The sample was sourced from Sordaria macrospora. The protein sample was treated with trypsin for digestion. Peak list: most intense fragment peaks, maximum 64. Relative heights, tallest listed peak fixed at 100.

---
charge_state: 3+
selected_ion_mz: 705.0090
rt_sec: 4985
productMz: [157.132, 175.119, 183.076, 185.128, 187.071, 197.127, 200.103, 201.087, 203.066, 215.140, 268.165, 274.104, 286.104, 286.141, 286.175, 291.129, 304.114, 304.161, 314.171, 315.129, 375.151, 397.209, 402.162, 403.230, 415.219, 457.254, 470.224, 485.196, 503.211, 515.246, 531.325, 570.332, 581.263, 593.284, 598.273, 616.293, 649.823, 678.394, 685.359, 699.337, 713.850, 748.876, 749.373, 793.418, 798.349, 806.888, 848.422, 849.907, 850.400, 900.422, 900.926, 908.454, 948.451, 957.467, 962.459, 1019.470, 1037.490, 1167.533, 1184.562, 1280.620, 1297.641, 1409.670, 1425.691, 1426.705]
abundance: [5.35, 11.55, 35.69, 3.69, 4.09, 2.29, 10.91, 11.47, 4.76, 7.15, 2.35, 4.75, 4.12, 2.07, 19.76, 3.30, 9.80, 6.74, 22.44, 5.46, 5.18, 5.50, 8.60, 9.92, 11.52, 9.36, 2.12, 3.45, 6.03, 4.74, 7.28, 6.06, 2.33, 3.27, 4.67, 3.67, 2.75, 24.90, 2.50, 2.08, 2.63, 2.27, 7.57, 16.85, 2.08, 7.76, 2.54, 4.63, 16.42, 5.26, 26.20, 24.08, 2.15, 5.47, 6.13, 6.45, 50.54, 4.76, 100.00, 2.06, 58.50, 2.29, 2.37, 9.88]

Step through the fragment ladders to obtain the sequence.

The neutral mass is 2112.005 Da for the 3+ precursor at m/z 705.0090.

y series | from C-terminus | start H2O + H+ (19.018):
y1 175.119: +156.101 = R
y2 304.161: +129.042 = E
y3 403.230: +99.069 = V
y4 531.325: +128.095 = K
y5 678.394: +147.069 = F
y6 793.418: +115.024 = D
y7 908.454: +115.036 = D
y8 1037.490: +129.036 = E
y9 1184.562: +147.072 = F
y10 1297.641: +113.079 = L/I
y11 1425.691: +128.050 = Q
MH+ exceeds the last y ion by 687.32, corresponding to a gap (residues unknown)

b series, N-terminal residue first, counted from a proton (1.007):
b2 201.087: +200.080 = perhaps A + E (order unknown)
b3 314.171: +113.084 = L/I
b4 415.219: +101.048 = T

Between the cleavages of b 415.219 and y 1425.691, by the precursor mass: 273.11 = perhaps C(+57.02) + L/I, or S + W (order unknown)

The steps fix (200.080 Da)LT(273.11 Da)QLFEDDFKVER, where a mass stands for residues that they leave open. Each L may be isoleucine.

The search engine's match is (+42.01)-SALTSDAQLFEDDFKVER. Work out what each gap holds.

The gap of 200.080 is (+42.01)-SA, calculated 200.080.
The gap of 273.11 is SDA, calculated 273.096.
Calculated mass 2112.001 Da; observed 2112.005 Da.

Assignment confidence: 0.99
Annotation: 157.132 internal-AL-28, 175.119 y_1, 183.076 b_2-18, 185.128 internal-AL, 187.071 internal-DA, 197.127 internal-LT-18, 200.103 internal-AQ, 201.087 b_2, 203.066 internal-SD, 215.140 internal-LT, 274.104 internal-SDA, 286.104 internal-TSD-18, 286.175 a_3, 304.114 internal-TSD, 304.161 y_2, 314.171 b_3, 315.129 internal-DAQ, 375.151 internal-TSDA, 397.209 y_6^2, 402.162 internal-SDAQ, 403.230 y_3, 415.219 b_4, 531.325 y_4, 678.394 y_5, 699.337 prec-17^3, 748.876 y_12^2, 793.418 y_6, 849.907 y_14^2, 900.422 y_15^2, 908.454 y_7, 948.451 y_16-17^2, 1019.470 y_8-18, 1037.490 y_8, 1167.533 y_9-17, 1184.562 y_9, 1280.620 y_10-17, 1297.641 y_10, 1425.691 y_11
Further peaks fit a co-eluting peptide: GIDVQQVSLVINYDLPANR [z=3] - 286.141 b_3, 457.254 y_4, 570.332 y_5, 685.359 y_6, 848.422 y_7